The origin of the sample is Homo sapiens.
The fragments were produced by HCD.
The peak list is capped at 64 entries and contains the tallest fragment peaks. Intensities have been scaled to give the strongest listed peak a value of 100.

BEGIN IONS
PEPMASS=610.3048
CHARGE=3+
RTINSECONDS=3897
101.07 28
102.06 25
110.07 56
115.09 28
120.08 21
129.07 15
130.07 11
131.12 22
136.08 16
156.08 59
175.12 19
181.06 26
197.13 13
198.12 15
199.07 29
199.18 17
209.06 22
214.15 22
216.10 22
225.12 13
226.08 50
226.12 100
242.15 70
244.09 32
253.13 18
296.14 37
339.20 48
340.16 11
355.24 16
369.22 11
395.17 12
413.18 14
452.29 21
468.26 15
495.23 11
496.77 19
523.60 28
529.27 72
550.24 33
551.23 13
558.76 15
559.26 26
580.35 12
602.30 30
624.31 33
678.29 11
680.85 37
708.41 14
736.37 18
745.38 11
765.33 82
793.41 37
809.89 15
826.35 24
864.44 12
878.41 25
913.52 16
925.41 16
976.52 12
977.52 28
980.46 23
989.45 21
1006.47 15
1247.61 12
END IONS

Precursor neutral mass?
1827.893 Da, which is the difference m/z − 1.00728 multiplied by 3.

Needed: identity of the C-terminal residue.
Histidine (H)

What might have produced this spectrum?
ENPQLLQQISQHQEH
Estimated confidence: 99%

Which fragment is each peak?
y1 156.08
y3 413.18
y4 550.24
y5 678.29
y6 765.33
y7 878.41
y8 1006.47
y10 1247.61
y10²⁺ 624.31
y11²⁺ 680.85
y13²⁺ 793.41
y13³⁺ 529.27
b2 244.09
y3-H2O 395.17
y8-NH3 989.45
y8-NH3²⁺ 495.23
y9-H2O²⁺ 558.76
y9-NH3²⁺ 559.26
y12-NH3²⁺ 736.37
b2-H2O 226.08
a1 102.06
a2 216.10
internal PQL 339.20
internal NPQ 340.16
internal QLL 355.24
internal PQLL 452.29
internal PQLLQQ 708.41
imm(Q) 101.07
imm(H) 110.07